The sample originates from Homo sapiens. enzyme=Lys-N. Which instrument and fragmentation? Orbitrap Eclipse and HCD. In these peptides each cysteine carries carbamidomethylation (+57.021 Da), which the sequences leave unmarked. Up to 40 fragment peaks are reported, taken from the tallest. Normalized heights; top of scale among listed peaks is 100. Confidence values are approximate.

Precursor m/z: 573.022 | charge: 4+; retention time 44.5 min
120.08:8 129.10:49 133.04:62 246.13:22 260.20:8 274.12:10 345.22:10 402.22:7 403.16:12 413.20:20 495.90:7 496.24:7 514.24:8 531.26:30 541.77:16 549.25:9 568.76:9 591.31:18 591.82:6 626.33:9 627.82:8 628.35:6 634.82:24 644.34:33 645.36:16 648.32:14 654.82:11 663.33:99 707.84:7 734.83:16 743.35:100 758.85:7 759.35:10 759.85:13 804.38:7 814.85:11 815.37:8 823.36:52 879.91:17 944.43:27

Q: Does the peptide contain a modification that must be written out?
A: No, nothing to report.

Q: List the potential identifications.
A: KCIELCCGSVKEMRERYA
ID confidence: 99%

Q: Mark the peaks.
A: {"133.04": "immonium C(cam)", "246.13": "CI-CO internal", "274.12": "CI internal", "402.22": "b3", "403.16": "CIE internal", "413.20": "y6++", "495.90": "y12+++", "496.24": "y12+++ 13C", "514.24": "b4-NH3", "531.26": "b4", "541.77": "y8++", "549.25": "y13+++", "568.76": "precursor-NH3++++", "591.31": "y9++", "626.33": "b5-H2O", "634.82": "y10++", "644.34": "b5", "654.82": "y11-NH3++", "663.33": "y11++", "734.83": "y12-NH3++", "743.35": "y12++", "804.38": "b6", "814.85": "y13-NH3++", "823.36": "y13++", "879.91": "y14++", "944.43": "y15++"}

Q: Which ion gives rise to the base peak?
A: m/z: 743.35 | Ion: y12++ | Description: the last 12 residues (CGSVKEMRERYA), charge 2+

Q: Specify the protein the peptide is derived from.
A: Sodium/potassium-transporting ATPase subunit alpha-1 (ATP1A1, P05023), residues 458 to 475.

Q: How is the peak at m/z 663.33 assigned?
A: m/z: 663.33 | Ion: y11++ | Description: the last 11 residues (GSVKEMRERYA), charge 2+

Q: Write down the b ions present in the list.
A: b3, b4, b5 and b6.